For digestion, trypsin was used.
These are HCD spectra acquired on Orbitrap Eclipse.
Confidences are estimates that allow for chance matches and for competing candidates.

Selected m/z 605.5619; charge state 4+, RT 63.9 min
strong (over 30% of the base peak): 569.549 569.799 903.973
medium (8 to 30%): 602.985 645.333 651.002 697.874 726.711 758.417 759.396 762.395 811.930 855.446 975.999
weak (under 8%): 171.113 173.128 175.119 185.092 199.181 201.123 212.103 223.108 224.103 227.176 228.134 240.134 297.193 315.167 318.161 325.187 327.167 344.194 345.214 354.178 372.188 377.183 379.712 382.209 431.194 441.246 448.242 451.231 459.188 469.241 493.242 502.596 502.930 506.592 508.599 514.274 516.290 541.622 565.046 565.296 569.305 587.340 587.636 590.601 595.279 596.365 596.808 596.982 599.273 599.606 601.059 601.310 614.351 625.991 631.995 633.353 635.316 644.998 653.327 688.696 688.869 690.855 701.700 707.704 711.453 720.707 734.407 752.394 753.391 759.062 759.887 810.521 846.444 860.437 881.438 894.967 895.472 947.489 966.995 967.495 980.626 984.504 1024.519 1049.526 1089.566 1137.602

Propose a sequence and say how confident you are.
1) GSPGGLGSPSVEEKLEHLENQVR: 99%

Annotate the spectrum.
171.113 int GL; 175.119 y(1); 185.092 int SP; 212.103 int PGG; 224.103 b(3)-H2O; 228.134 int QV; 315.167 int GLGS; 325.187 int PGGL; 379.712 y(6)(2+); 382.209 int PGGLG; 441.246 a(6); 448.242 y(7)(2+); 451.231 b(6)-H2O; 469.241 b(6); 508.599 y(12)(3+); 516.290 y(4); 541.622 y(13)(3+); 569.305 y(9)(2+); 569.549 y(21)(4+); 569.799 y(21)(4+) iso1; 595.279 b(8)-H2O; 601.059 parent-H2O(4+); 601.310 parent-NH3(4+); 602.985 y(15)(3+); 631.995 y(16)(3+); 633.353 y(10)(2+); 635.316 b(19)(3+); 645.333 y(5); 651.002 y(17)(3+); 688.696 y(18)(3+); 688.869 y(11)-H2O(2+); 697.874 y(11)(2+); 707.704 y(19)(3+); 726.711 y(20)(3+); 753.391 y(12)-H2O(2+); 758.417 y(6); 759.062 y(21)(3+); 759.396 y(21)(3+) iso1; 762.395 y(12)(2+); 811.930 y(13)(2+); 846.444 y(14)-H2O(2+); 855.446 y(14)(2+); 894.967 y(15)-H2O(2+); 895.472 y(7); 903.973 y(15)(2+); 947.489 y(16)(2+); 966.995 y(17)-H2O(2+); 967.495 y(17)-H2O(2+) iso1; 975.999 y(17)(2+); 1024.519 y(8); 1089.566 y(20)(2+); 1137.602 y(9)